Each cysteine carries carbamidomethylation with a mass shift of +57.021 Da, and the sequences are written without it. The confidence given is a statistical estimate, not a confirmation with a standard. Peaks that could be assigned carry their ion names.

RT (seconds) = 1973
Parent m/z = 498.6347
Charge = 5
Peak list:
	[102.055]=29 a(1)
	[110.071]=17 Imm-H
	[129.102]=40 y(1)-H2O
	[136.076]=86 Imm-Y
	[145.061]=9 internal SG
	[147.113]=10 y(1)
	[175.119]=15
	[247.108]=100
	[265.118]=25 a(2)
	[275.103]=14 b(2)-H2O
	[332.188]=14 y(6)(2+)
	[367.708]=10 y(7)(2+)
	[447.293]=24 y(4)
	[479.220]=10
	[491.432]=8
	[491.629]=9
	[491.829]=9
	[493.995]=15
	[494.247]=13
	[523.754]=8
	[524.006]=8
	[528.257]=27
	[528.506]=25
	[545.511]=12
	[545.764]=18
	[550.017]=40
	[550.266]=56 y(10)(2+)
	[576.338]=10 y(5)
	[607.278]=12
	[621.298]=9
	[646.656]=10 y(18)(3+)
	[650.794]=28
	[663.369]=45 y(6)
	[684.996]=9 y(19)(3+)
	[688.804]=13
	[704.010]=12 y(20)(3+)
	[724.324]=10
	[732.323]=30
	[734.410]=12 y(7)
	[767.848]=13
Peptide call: EYSGDASHKSKEASDYASETAKK (0.90)
Modified residues: none
Theoretical neutral mass: 2488.1354 Da
Share of listed intensity explained: 50%
Backbone bonds with an ion: 9 of 22
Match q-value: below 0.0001
Measured neutral mass: 2488.137 Da
Residues the ladder does not order: E1-S3, A6-A13, S14-Y16, T20-K22

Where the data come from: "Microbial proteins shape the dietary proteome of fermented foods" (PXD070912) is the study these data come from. Recorded for this sample: material: tempeh; extract: SDS lysate, S-Trap tryptic peptides. The proteins were cleaved with trypsin. Fragmentation: HCD; instrument: Orbitrap Exploris 480.